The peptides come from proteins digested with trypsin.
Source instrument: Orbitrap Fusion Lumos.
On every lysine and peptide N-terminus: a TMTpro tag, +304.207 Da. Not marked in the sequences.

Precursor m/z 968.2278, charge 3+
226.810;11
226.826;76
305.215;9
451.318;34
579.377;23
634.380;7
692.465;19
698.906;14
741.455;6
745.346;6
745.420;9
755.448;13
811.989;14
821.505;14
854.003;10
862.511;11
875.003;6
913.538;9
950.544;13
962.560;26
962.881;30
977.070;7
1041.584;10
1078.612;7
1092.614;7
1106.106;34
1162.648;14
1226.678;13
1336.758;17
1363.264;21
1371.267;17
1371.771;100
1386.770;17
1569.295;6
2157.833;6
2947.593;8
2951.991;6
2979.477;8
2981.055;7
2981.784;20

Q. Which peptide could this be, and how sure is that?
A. SGTRKEELLTTQEELQK
Conf.: 0.99
Lower-ranked matches: -

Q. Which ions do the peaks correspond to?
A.
| m/z | ion |
|---|---|
| 305.215 | cleaved tag |
| 451.318 | y1 |
| 579.377 | y2 |
| 634.380 | b6++ |
| 692.465 | y3 |
| 698.906 | b7++ |
| 745.420 | y10-NH3++ |
| 755.448 | b8++ |
| 811.989 | b9++ |
| 821.505 | y4 |
| 854.003 | b10-NH3++ |
| 862.511 | b10++ |
| 950.544 | y5 |
| 962.560 | prec-NH3+++ |
| 977.070 | b12++ |
| 1041.584 | b13++ |
| 1078.612 | y6 |
| 1106.106 | b14++ |
| 1162.648 | b15++ |
| 1226.678 | b16++ |

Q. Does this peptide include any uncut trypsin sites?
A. Total missed: 2 (after R4 and K5).

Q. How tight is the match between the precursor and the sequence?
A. We calculate m/z 968.2270, so the error is +0.8 ppm.

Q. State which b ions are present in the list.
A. b6, b7, b8, b9, b10, b12, b13, b14, b15 and b16.

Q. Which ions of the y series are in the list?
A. y1, y2, y3, y4, y5 and y6.